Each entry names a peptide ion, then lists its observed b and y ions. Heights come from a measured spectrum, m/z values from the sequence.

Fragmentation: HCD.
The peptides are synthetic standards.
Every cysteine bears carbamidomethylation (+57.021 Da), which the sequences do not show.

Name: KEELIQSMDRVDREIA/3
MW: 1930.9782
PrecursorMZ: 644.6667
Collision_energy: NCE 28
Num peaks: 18
203.1390 2 y2
258.1448 4 b2
387.1874 3 b3
429.7432 11 y7(2+)
488.2827 7 y4
500.2715 3 b4
552.7770 1 y9(2+)
596.2930 7 y10(2+)
613.3555 3 b5
660.3223 19 y11(2+)
702.3781 2 y6
716.8643 26 y12(2+)
722.8586 3 b12(2+)
773.4063 28 y13(2+)
837.9276 80 y14(2+)
858.4792 5 y7
902.4489 100 y15(2+)
1074.5135 1 b9

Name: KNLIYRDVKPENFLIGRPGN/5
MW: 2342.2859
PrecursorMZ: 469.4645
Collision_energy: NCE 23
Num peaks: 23
133.0608 4 y1
243.1452 1 b2
250.6324 1 y5(2+)
287.1350 5 y3
307.1745 9 y6(2+)
363.7165 1 y7(2+)
394.7425 1 b6(2+)
443.2361 2 y4
452.2560 3 b7(2+)
452.9260 1 b11(3+)
490.9403 12 b12(3+)
500.2576 100 y5
501.7902 6 b8(2+)
519.2791 1 y14(3+)
539.9631 87 b13(3+)
565.8376 1 b9(2+)
577.6578 46 b14(3+)
613.3416 50 y6
615.3525 2 b15(3+)
678.8853 4 b11(2+)
735.9068 3 b12(2+)
809.4410 6 b13(2+)
865.9830 1 b14(2+)

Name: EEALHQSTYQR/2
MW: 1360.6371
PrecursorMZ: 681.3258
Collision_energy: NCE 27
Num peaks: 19
175.1190 12 y1
259.0925 17 b2
303.1775 8 y2
330.1296 34 b3
443.2137 9 b4
460.2227 87 y7(2+)
466.2408 13 y3
516.7647 32 y8(2+)
552.2833 85 y9(2+)
567.2885 11 y4
580.2725 32 b5
616.8046 24 y10(2+)
654.3206 62 y5
708.3311 24 b6
782.3792 89 y6
795.3632 7 b7
919.4380 100 y7
1032.5221 14 y8
1103.5592 5 y9

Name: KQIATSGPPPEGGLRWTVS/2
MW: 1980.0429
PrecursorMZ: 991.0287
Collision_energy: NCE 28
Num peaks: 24
257.1608 19 b2
370.2449 44 b3
441.2820 40 b4
542.3297 29 b5
629.3617 32 b6
648.3408 35 y12(2+)
648.3464 35 y5
686.3832 55 b7
745.4097 25 b15(2+)
761.4304 6 y6
783.4359 14 b8
818.4519 12 y7
838.4493 15 b16(2+)
862.9520 5 y17(2+)
875.4734 41 y8
888.9732 35 b17(2+)
926.9813 17 y18(2+)
938.5074 100 b18(2+)
1101.5687 18 y10
1106.5841 13 b11
1198.6215 37 y11
1295.6743 67 y12
1352.6957 46 y13
1439.7278 31 y14

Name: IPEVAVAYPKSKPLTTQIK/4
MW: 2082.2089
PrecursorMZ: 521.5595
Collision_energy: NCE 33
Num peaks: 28
147.1128 28 y1
211.1441 13 b2
245.1552 3 y4(2+)
260.1969 9 y2
400.7475 16 y7(2+)
414.2590 26 y11(3+)
468.6134 6 y12(3+)
489.3031 19 y4
492.2924 5 y13(3+)
525.3152 8 y14(3+)
548.9943 15 y15(3+)
572.3585 13 y10(2+)
582.0171 15 y16(3+)
590.3508 25 y5
609.3607 8 b6
620.8848 100 y11(2+)
657.3822 50 y18(3+)
680.3978 7 b7
702.4165 27 y12(2+)
703.4349 13 y6
737.9351 40 y13(2+)
787.4692 29 y14(2+)
800.4876 40 y7
822.9878 46 y15(2+)
872.5220 30 y16(2+)
937.0433 11 y17(2+)
1015.6146 13 y9
1240.7623 10 y11

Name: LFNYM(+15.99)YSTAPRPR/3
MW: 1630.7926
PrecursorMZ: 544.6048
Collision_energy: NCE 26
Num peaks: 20
175.1190 1 y1
261.1598 15 b2
263.1664 1 y4(2+)
272.1717 1 y2
298.6850 1 y5(2+)
349.2088 1 y6(2+)
375.2027 4 b3
392.7249 2 y7(2+)
474.2565 7 y8(2+)
525.3256 1 y4
538.2660 1 b4
547.7742 13 y9(2+)
596.3627 1 y5
629.3058 25 y10(2+)
685.3014 1 b5
686.3273 100 y11(2+)
697.4104 1 y6
759.8616 22 y12(2+)
784.4424 1 y7
947.5057 1 y8

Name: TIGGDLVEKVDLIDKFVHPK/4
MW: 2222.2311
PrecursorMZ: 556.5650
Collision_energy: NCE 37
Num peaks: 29
147.1128 16 y1
215.1390 33 b2
244.1656 100 y2
272.1605 2 b3
378.2318 7 y6(2+)
381.2245 21 y3
435.7452 11 y7(2+)
480.2929 8 y4
492.2873 6 y8(2+)
548.8293 9 y9(2+)
594.0171 4 y15(3+)
606.3428 4 y10(2+)
632.3594 3 y16(3+)
651.3666 5 y17(3+)
655.8770 8 y11(2+)
670.3737 22 y18(3+)
719.9245 15 y12(2+)
755.4563 19 y6
784.4457 26 y13(2+)
833.9800 23 y14(2+)
870.4832 40 y7
872.4800 5 b16(2+)
890.5220 2 y15(2+)
922.0142 2 b17(2+)
983.5673 10 y8
1096.6514 5 y9
1211.6783 9 y10
1310.7467 7 y11
1596.8843 2 b15

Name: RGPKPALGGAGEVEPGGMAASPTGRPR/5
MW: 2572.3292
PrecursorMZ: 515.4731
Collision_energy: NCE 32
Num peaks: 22
175.1190 6 y1
272.1717 13 y2
342.2010 3 y6(2+)
385.7170 5 y7(2+)
417.7509 2 b9(2+)
418.8839 70 y13(3+)
421.2356 11 y8(2+)
439.2776 9 b4
453.2694 8 b10(2+)
456.7541 26 y9(2+)
481.7802 10 b11(2+)
522.2744 8 y10(2+)
546.3015 72 b12(2+)
550.7851 23 y11(2+)
579.2958 60 y12(2+)
595.8356 28 b13(2+)
627.8222 100 y13(2+)
660.3569 17 b14(2+)
692.3435 4 y14(2+)
770.4268 3 y7
841.4639 2 y8
1091.5956 4 b12

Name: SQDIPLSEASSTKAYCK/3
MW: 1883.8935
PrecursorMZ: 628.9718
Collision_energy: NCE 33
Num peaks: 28
147.1128 15 y1
216.0979 57 b2
307.1435 20 y2
331.1248 100 b3
444.2089 7 b4
470.2068 9 y3
472.7289 2 y8(2+)
508.2475 7 y9(2+)
541.2439 13 y4
572.7688 3 y10(2+)
616.2848 26 y11(2+)
669.3389 6 y5
672.8268 12 y12(2+)
672.8357 12 b13(2+)
721.3532 99 y13(2+)
770.3865 7 y6
777.8953 6 y14(2+)
835.4087 5 y15(2+)
857.4186 11 y7
941.4575 3 b9
944.4506 26 y8
1015.4877 20 y9
1028.4895 2 b10
1144.5303 12 y10
1231.5624 39 y11
1344.6464 7 y12
1344.6642 7 b13
1441.6991 4 y13

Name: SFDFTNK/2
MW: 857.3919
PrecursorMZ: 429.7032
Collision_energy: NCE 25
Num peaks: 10
147.1128 2 y1
235.1077 22 b2
261.1557 8 y2
350.1347 7 b3
362.2034 10 y3
386.1872 6 y6(2+)
497.2031 1 b4
509.2718 19 y4
624.2988 100 y5
771.3672 7 y6

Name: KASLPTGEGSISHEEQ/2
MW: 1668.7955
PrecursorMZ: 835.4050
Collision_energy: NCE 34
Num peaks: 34
147.0764 44 y1
200.1394 42 b2
276.1190 5 y2
287.1714 31 b3
400.2554 89 b4
405.1616 6 y3
464.7404 1 b10(2+)
497.3082 3 b5
542.2205 72 y4
564.7984 3 b12(2+)
598.3559 4 b6
629.2526 75 y5
633.3279 20 b13(2+)
635.7809 21 y12(2+)
655.3774 3 b7
697.8492 45 b14(2+)
742.3366 12 y6
762.3704 30 b15(2+)
784.4199 9 b8
829.3687 8 y7
841.4414 5 b9
886.3901 25 y8
928.4734 13 b10
1015.4327 8 y9
1041.5575 14 b11
1072.4541 25 y10
1128.5895 31 b12
1173.5018 17 y11
1265.6484 6 b13
1270.5546 100 y12
1383.6387 4 y13
1394.6910 3 b14
1470.6707 3 y14
1541.7078 3 y15